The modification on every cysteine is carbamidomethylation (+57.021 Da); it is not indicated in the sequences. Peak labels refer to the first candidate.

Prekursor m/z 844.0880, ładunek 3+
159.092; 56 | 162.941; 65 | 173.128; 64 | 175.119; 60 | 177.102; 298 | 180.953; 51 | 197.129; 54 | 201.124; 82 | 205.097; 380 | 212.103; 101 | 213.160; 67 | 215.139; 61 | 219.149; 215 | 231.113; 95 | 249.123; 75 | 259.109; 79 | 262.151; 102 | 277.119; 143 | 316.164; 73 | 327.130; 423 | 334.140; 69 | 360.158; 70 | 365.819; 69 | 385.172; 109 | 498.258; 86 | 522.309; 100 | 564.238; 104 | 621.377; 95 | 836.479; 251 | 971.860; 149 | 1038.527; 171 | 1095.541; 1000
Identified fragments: 175.119 [y(1) +R], 262.151 [y(2) +S], 522.309 [y(4) +FI], 621.377 [y(5) +V], 836.479 [y(7) +SQ], 1038.527 [y(9) +SD], 1095.541 [y(10) +G], 316.164 [b(3)-H2O], 219.149 [a(2)], 173.128 [internal SI-CO], 201.124 [internal SI], 212.103 [internal PN], 327.130 [internal PND]
Proposed peptide: FVSISDLYAPNDLGSDSQVFISR
Confidence: good
Could also be: none close
Modified residues: none
Explained intensity: 57%
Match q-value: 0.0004
Measured neutral mass: 2529.242 Da
Residues whose order the peaks leave open: F1-L13, S15-D16, S17-Q18, F20-I21

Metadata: Experimental condition: organism: Carassius carassius. The protein sample was treated with trypsin for digestion. Measured on Q Exactive.